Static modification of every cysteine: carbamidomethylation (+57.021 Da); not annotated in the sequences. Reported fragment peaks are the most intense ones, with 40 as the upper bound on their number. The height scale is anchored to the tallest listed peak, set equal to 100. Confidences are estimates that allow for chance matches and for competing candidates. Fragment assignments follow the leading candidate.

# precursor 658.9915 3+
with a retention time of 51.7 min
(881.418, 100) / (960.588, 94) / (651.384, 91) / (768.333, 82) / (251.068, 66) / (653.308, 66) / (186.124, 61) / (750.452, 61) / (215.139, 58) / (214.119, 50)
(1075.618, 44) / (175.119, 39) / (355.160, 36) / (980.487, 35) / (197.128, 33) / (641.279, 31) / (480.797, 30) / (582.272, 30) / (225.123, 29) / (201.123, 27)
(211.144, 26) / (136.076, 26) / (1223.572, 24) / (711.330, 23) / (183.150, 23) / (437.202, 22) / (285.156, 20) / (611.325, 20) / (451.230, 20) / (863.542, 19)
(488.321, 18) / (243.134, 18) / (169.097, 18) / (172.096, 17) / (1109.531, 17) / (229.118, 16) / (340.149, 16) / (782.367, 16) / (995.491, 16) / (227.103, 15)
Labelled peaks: {"y1+ +R": 175.119, "y3+ +FE": 451.230, "y4+ +M": 582.272, "y5+ +A": 653.308, "y6+ +D": 768.333, "y7+ +L": 881.418, "y8+ +V": 980.487, "y9+ +E": 1109.531, "y10+ +N": 1223.572, "b2+ +NV": 214.119, "b3+ +A": 285.156, "a2+": 186.124, "int PEQ": 355.160, "int PEQLNE": 711.330}
Match: NVAPEQLNEVLDAMFER, firm, 99%
Explained intensity: 41%
Bond coverage: 11 of 16
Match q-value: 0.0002
Order not shown by the fragments: N1-V2, P4-L7, F15-E16

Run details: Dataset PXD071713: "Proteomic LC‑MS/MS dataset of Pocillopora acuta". Species of origin: Pocillopora acuta. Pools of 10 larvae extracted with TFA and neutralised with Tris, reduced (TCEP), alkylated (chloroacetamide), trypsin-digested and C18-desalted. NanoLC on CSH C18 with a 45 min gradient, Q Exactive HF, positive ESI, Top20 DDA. Enzyme: trypsin. These are HCD spectra acquired on Q Exactive HF.